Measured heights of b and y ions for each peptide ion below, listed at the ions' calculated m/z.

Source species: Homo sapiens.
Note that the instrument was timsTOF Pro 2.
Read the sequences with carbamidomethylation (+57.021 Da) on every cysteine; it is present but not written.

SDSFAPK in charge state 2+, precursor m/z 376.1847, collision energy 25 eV
203.066 25 b2
244.166 47 y2
290.098 40 b3
315.203 100 y3
462.271 38 y4
508.204 34 b5
549.303 82 y5
605.257 8 b6
664.330 58 y6

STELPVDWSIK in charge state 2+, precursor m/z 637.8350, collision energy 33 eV
318.130 85 b3
347.229 67 y3
431.214 25 b4
533.308 59 y4
627.335 35 b6
648.335 49 y5
747.404 60 y6
844.456 100 y7
928.441 28 b8
957.540 48 y8
1086.583 44 y9

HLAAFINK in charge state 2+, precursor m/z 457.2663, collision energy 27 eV
251.150 60 b2
261.156 71 y2
322.187 42 b3
374.240 77 y3
393.224 100 b4
521.308 57 y4
540.293 100 b5
592.345 22 y5
653.377 59 b6
663.382 57 y6
767.420 27 b7
776.466 61 y7

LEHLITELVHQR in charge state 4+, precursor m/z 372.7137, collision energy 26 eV
243.134 42 b2
303.178 21 y2
326.698 100 y5^2
380.193 95 b3
440.236 57 y3
441.743 47 y7^2
493.277 42 b4
539.305 56 y4
554.827 44 y9^2
652.389 50 y5
707.409 21 b6
781.432 40 y6
882.479 33 y7

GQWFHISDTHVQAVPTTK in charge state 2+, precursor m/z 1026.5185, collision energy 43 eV
372.167 36 b3
446.261 100 y4
545.329 18 y5
616.366 74 y6
656.294 38 b5
769.378 38 b6

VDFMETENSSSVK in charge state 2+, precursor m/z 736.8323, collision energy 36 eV
215.103 23 b2
333.213 50 y3
362.171 51 b3
420.245 25 y4
493.212 30 b4
507.277 17 y5
621.320 27 y6
622.254 28 b5
723.302 16 b6
750.363 24 y7
851.411 100 y8
966.387 15 b8
980.453 81 y9
1053.419 22 b9
1111.494 25 y10
1258.562 32 y11

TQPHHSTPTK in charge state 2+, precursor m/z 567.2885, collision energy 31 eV
230.114 63 b2
248.160 87 y2
345.213 84 y3
446.261 75 y4
464.225 18 b4
533.293 69 y5
601.284 40 b5
670.352 100 y6
688.316 19 b6
789.364 66 b7
807.411 76 y7
904.464 72 y8
987.464 34 b9

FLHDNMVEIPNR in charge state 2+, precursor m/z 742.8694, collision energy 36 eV
261.160 29 b2
386.215 48 y3
398.219 18 b3
499.299 100 y4
513.246 34 b4
627.289 21 b5
628.341 65 y5
727.410 31 y6
758.329 43 b6
857.397 30 b7
858.450 31 y7
972.493 19 y8
986.440 7 b8
1087.520 16 y9
1099.524 7 b9
1224.579 25 y10

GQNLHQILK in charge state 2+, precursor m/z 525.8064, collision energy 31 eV
260.197 65 y2
300.130 100 b3
373.281 59 y3
413.214 49 b4
501.340 88 y4
550.273 39 b5
638.398 70 y5
678.332 97 b6
751.482 58 y6
791.416 30 b7
865.525 68 y7
904.500 16 b8

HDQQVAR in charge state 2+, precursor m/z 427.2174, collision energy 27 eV
253.093 24 b2
345.224 17 y3
381.152 16 b3
473.283 8 y4
509.210 18 b4
601.342 64 y5
608.279 18 b5
679.316 24 b6
716.369 100 y6

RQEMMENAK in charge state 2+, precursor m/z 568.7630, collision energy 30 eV
218.150 70 y2
332.193 44 y3
414.210 42 b3
461.235 40 y4
545.250 89 b4
676.291 72 b5
723.316 19 y6
805.333 100 b6
852.359 74 y7
919.376 47 b7
990.413 42 b8

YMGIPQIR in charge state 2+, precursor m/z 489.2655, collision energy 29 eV
288.203 12 y2
295.111 44 b2
352.133 67 b3
416.262 22 y3
465.217 22 b4
513.314 100 y4
626.398 40 y5
683.420 74 y6
814.460 26 y7